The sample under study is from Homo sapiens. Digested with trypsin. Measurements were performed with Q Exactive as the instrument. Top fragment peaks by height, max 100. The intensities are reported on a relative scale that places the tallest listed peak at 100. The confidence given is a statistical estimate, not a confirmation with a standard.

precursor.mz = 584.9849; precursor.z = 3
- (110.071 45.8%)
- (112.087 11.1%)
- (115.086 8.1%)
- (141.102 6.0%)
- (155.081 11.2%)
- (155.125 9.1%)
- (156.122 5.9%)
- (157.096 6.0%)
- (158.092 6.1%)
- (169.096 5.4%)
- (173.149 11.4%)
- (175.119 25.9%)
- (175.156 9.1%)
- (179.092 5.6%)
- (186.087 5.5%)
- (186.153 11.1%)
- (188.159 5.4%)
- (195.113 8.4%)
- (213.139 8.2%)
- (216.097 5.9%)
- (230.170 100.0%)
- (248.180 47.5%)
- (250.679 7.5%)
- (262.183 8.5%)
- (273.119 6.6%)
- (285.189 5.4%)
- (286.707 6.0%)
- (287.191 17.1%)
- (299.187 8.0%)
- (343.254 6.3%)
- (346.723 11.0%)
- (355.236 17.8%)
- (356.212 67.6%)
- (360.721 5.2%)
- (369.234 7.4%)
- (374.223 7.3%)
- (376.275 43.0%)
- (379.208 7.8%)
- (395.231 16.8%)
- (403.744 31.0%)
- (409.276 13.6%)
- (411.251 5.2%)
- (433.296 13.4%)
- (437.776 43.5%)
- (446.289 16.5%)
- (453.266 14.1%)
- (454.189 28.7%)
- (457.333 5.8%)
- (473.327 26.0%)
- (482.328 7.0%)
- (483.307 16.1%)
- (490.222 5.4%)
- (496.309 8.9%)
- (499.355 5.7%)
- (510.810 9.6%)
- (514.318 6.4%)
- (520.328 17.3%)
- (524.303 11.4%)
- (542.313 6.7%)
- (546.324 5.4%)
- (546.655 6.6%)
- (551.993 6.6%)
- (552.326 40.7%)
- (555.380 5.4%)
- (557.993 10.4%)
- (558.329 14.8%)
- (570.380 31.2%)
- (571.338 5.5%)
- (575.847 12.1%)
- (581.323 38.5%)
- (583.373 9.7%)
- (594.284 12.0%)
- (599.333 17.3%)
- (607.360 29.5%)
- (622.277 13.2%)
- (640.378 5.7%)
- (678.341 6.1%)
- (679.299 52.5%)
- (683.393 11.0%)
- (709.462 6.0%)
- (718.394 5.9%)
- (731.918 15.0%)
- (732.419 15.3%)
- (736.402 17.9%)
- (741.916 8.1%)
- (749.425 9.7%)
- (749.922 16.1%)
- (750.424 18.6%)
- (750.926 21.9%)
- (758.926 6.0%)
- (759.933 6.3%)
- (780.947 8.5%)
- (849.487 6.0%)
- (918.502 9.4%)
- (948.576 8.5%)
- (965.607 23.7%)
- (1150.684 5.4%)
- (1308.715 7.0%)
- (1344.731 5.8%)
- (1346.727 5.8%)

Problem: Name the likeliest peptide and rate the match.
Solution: {"(tmt)-LRTHS(ph)IESSGK(tmt)": "99%"}

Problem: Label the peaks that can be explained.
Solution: 110.071 is imm H, 112.087 is imm R-NH3, 230.170 is whole tag, 343.254 is b1, 360.721 is b4-NH3^2, 369.234 is b4^2, 376.275 is y1, 403.744 is b5-H3PO4^2, 433.296 is y2, 482.328 is b2-NH3, 499.355 is b2, 520.328 is y3, 552.326 is precursor-H3PO4^3, 583.373 is b3-NH3, 607.360 is y4, 718.394 is y5-H2O, 736.402 is y5, 849.487 is y6, 918.502 is y7-H3PO4

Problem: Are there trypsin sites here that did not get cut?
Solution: n = 1; after R2.

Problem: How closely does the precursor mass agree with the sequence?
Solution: Calculation gives m/z 584.9852, hence an error of -0.5 ppm.

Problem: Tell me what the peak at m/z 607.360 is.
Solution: m/z 607.360 is assigned as y4, that is, the last 4 residues (SSGK), charge 1+.